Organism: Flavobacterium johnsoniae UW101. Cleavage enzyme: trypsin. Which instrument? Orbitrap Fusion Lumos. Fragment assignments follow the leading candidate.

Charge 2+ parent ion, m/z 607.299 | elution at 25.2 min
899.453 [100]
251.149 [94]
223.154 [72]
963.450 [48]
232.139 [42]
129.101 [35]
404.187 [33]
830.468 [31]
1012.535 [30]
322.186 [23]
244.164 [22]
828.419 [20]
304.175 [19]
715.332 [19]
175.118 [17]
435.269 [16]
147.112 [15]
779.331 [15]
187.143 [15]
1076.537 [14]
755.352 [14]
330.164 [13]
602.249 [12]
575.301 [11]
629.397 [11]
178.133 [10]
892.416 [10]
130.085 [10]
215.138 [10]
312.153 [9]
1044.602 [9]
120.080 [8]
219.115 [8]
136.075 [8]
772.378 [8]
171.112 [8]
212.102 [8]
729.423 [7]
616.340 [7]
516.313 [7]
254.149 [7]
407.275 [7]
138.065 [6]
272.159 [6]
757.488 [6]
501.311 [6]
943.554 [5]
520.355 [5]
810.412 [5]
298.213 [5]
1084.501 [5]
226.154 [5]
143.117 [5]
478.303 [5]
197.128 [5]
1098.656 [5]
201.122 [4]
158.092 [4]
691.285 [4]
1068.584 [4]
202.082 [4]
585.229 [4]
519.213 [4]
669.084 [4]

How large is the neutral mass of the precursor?
The calculation (m/z − 1.00728) × 2 returns 1212.583 Da.

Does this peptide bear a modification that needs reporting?
Modified: yes (oxidation on M6 and deamidation on N9).

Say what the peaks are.
y9-CH4SO+ = 899.453 | b2+ = 251.149 | a2+ = 223.154 | y9+ = 963.450 | y2+ = 232.139 | y4+ = 404.187 | y10-CH4SO+ = 1012.535 | b3+ = 322.186 | y8-CH4SO+ = 828.419 | b3-H2O+ = 304.175 | y7-CH4SO+ = 715.332 | y1+ = 175.118 | b4+ = 435.269 | y7+ = 779.331 | y10+ = 1076.537 | y6-CH4SO+ = 602.249 | precursor-CH4SO++ = 575.301 | y8+ = 892.416 | a4+ = 407.275 | b7+ = 810.412 | internal-LAI = 298.213 | y1-NH3+ = 158.092 | y5+ = 519.213

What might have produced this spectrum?
1. HLAIIM[Oxidation]DGN[Deamidated]GR: 0.99